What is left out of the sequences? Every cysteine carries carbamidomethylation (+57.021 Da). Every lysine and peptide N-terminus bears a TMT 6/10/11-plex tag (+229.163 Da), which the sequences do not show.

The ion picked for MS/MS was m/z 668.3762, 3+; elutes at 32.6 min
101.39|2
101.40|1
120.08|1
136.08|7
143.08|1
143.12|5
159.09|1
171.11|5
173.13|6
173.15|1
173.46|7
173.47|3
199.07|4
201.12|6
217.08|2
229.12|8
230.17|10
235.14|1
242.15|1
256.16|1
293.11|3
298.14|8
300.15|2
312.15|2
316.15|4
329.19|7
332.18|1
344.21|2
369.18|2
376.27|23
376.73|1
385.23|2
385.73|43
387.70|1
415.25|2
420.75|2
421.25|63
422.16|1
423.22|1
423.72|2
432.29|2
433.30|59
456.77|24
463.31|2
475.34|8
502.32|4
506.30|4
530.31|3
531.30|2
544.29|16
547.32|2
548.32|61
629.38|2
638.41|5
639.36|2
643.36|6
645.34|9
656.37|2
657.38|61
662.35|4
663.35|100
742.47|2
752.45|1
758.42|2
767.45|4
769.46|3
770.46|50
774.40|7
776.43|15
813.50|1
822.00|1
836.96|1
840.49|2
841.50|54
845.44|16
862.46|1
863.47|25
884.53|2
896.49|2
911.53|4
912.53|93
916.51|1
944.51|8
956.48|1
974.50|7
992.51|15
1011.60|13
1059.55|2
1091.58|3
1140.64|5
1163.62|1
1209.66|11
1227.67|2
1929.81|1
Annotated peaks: [(376.27, "y1 +K"), (433.30, "y2 +G"), (548.32, "y3 +N(deam)"), (663.35, "y4 +D"), (332.18, "y4^2"), (776.43, "y5 +L"), (863.47, "y6 +S"), (992.51, "y7 +E"), (1091.58, "y8 +V"), (344.21, "b1 +N"), (415.25, "b2 +A"), (544.29, "b3 +E"), (657.38, "b4 +L"), (770.46, "b5 +L"), (841.50, "b6 +A"), (912.53, "b7 +A"), (1011.60, "b8 +V"), (1140.64, "b9 +E"), (1227.67, "b10 +S"), (530.31, "y3-H2O"), (531.30, "y3-NH3"), (645.34, "y4-H2O"), (758.42, "y5-H2O"), (423.72, "y6-NH3^2"), (974.50, "y7-H2O"), (639.36, "b4-H2O"), (752.45, "b5-H2O"), (1209.66, "b10-H2O"), (629.38, "a4"), (742.47, "a5"), (813.50, "a6"), (884.53, "a7"), (143.08, "internal AA"), (143.12, "internal AV-CO"), (171.11, "internal AV"), (173.13, "internal SL-CO"), (199.07, "internal ES-H2O"), (201.12, "internal SL"), (217.08, "internal ES"), (229.12, "internal VE"), (242.15, "internal AAV"), (256.16, "internal LAA"), (298.14, "internal VES-H2O"), (300.15, "internal AVE"), (316.15, "internal VES"), (230.17, "whole tag")]
Best candidate: NAELLAAVESLDN(deam)GK
Assignment confidence: very likely
Modified residues: deamidation on N13; Molecular formula: C81[13C]8H149N19[15N]2O30; Precursor error: +4.0 ppm; Bond coverage: 14 of 14; Protein's organism: Chaetomium thermophilum; Neutral mass: 2002.107 Da; Order not shown by the fragments: none

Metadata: Organism: Thermochaetoides thermophila. Sample details: strain: CGMCC 3.17990; material: mycelium; medium: CCM medium; time: 3 days growth; temperature: 30, 50 and 55 °C mixed in one TMT set; fraction: 8. Proteolytic enzyme: trypsin. The instrument in this experiment was Q Exactive Plus; ions were fragmented by HCD.